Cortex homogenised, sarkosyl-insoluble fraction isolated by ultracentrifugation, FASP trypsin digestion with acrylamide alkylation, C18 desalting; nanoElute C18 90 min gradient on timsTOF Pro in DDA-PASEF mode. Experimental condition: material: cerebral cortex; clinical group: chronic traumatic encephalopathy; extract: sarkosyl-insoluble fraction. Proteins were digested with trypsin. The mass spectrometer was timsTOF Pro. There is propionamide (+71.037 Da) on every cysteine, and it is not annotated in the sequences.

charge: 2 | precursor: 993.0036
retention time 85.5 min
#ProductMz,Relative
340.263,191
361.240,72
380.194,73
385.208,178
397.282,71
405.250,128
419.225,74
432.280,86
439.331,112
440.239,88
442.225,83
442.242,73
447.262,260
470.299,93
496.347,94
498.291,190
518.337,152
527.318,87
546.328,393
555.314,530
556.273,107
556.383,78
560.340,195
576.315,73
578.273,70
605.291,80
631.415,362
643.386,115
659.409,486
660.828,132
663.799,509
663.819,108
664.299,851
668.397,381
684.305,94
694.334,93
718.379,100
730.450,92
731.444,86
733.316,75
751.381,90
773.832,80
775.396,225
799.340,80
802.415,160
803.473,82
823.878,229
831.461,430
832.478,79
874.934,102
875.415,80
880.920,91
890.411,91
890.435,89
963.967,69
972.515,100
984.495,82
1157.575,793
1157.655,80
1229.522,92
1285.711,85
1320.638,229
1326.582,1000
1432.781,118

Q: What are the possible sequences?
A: ILLVGYPPFWDEDQHR - secure, 99%

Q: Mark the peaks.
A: 1326.582 y10, 663.799 y10++, 659.409 b6, 631.415 a6, 340.263 b3, 439.331 b4, 496.347 b5, 684.305 y5, 1229.522 y9, 440.239 y3, 984.495 precursor-NH3++, 773.832 y12++, 799.340 y6

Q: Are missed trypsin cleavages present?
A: No site was missed.